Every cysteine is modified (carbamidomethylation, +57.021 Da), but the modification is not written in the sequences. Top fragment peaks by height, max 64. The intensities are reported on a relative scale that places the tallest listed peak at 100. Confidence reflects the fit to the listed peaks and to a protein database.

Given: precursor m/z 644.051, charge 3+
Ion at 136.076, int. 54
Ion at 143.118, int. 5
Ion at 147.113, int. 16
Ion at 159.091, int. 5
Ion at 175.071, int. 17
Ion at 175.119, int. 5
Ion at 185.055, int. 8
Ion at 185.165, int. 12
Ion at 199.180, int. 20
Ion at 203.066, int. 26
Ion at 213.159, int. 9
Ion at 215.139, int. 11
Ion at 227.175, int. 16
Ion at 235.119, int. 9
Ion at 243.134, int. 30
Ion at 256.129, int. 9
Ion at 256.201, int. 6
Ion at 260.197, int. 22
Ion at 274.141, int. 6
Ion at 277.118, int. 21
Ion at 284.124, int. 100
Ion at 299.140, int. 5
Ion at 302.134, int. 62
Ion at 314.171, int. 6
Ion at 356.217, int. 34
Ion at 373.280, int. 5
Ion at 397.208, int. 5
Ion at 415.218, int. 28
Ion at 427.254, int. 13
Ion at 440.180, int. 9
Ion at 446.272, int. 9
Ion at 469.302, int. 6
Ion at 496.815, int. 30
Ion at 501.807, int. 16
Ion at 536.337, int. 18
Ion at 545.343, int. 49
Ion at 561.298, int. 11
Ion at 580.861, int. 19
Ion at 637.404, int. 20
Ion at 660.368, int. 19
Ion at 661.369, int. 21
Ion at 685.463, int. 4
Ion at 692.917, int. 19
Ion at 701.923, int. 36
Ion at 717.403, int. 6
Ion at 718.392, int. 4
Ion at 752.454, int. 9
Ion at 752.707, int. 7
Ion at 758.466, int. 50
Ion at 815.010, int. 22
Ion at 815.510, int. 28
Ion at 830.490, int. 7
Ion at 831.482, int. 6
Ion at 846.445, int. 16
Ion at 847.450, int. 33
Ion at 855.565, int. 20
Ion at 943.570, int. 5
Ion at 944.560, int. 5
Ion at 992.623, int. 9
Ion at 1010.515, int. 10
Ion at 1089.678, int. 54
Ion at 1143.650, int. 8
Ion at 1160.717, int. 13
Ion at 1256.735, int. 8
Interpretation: DSVLIEIAPHGLLQAILK, probability 99%
Modified residues: none; Share of listed intensity explained: 71%; Backbone bonds with an ion: 13 of 17; Protein: Uncharacterized protein (PSYICH_LOCUS14928, A0A9P0GMS7); Position in protein: 750-767; Species: Psylliodes chrysocephalus
Peak labels:
Ion at 136.076, int. 54 ?
Ion at 143.118, int. 5 ?
Ion at 147.113, int. 16 y1
Ion at 159.091, int. 5 ?
Ion at 175.071, int. 17 a2
Ion at 175.119, int. 5 ?
Ion at 185.055, int. 8 b2-H2O
Ion at 185.165, int. 12 internal VL-CO
Ion at 199.180, int. 20 internal LI-CO
Ion at 203.066, int. 26 b2
Ion at 213.159, int. 9 internal VL
Ion at 215.139, int. 11 internal IE-CO
Ion at 227.175, int. 16 internal LI
Ion at 235.119, int. 9 internal PH
Ion at 243.134, int. 30 internal IE
Ion at 256.129, int. 9 ?
Ion at 256.201, int. 6 ?
Ion at 260.197, int. 22 y2
Ion at 274.141, int. 6 a3
Ion at 277.118, int. 21 ?
Ion at 284.124, int. 100 b3-H2O
Ion at 299.140, int. 5 ?
Ion at 302.134, int. 62 b3
Ion at 314.171, int. 6 internal EIA
Ion at 356.217, int. 34 internal LIE
Ion at 373.280, int. 5 y3
Ion at 397.208, int. 5 b4-H2O
Ion at 415.218, int. 28 b4
Ion at 427.254, int. 13 internal IEIA
Ion at 440.180, int. 9 ?
Ion at 446.272, int. 9 ?
Ion at 469.302, int. 6 internal LIEI
Ion at 496.815, int. 30 y9++
Ion at 501.807, int. 16 ?
Ion at 536.337, int. 18 ?
Ion at 545.343, int. 49 y10++
Ion at 561.298, int. 11 ?
Ion at 580.861, int. 19 y11++
Ion at 637.404, int. 20 y12++
Ion at 660.368, int. 19 ?
Ion at 661.369, int. 21 ?
Ion at 685.463, int. 4 y6
Ion at 692.917, int. 19 y13-H2O++
Ion at 701.923, int. 36 y13++
Ion at 717.403, int. 6 ?
Ion at 718.392, int. 4 ?
Ion at 752.454, int. 9 ?
Ion at 752.707, int. 7 ?
Ion at 758.466, int. 50 y14++
Ion at 815.010, int. 22 y15++
Ion at 815.510, int. 28 y15++ 13C
Ion at 830.490, int. 7 ?
Ion at 831.482, int. 6 ?
Ion at 846.445, int. 16 ?
Ion at 847.450, int. 33 ?
Ion at 855.565, int. 20 y8
Ion at 943.570, int. 5 ?
Ion at 944.560, int. 5 ?
Ion at 992.623, int. 9 y9
Ion at 1010.515, int. 10 ?
Ion at 1089.678, int. 54 y10
Ion at 1143.650, int. 8 ?
Ion at 1160.717, int. 13 y11
Ion at 1256.735, int. 8 ?

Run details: The specimen is from Psylliodes chrysocephalus. Sample details: material: whole body, adult females (pool of 4). Enzyme used for proteolysis: trypsin. Setup: Q Exactive, HCD.